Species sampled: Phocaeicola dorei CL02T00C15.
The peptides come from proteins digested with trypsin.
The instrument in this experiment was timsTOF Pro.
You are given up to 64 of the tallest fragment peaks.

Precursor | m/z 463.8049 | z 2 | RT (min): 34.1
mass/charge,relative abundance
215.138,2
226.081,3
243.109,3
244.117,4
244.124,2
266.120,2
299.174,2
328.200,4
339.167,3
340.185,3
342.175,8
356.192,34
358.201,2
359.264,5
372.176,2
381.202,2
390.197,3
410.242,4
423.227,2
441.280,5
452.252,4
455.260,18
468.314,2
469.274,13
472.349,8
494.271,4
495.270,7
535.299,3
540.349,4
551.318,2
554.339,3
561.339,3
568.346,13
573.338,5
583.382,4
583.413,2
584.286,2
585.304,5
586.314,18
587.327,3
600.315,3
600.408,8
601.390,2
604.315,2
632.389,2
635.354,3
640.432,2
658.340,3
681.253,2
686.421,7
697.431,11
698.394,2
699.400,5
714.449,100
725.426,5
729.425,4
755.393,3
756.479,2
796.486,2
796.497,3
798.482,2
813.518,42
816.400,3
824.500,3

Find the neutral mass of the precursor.
The expression (m/z − 1.00728) × 2 evaluates to 925.595 Da.

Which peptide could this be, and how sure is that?
- IVNQLIVK [0.99]

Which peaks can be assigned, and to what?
{"359.264": "y3", "472.349": "y4", "600.408": "y5", "714.449": "y6", "813.518": "y7", "455.260": "b4", "568.346": "b5", "583.382": "y5-NH3", "697.431": "y6-NH3", "796.497": "y7-NH3", "551.318": "b5-NH3", "540.349": "a5", "243.109": "int(NQ)", "342.175": "int(VNQ)", "356.192": "int(NQL)", "469.274": "int(NQLI)"}

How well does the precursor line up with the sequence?
The error is -0.9 ppm, given a calculated m/z of 463.8053.

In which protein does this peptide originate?
4-deoxy-L-threo-5-hexosulose-uronate ketol-isomerase (kduI, A0A5C6L5Q6), residues 196 to 203.

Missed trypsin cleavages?
None were missed.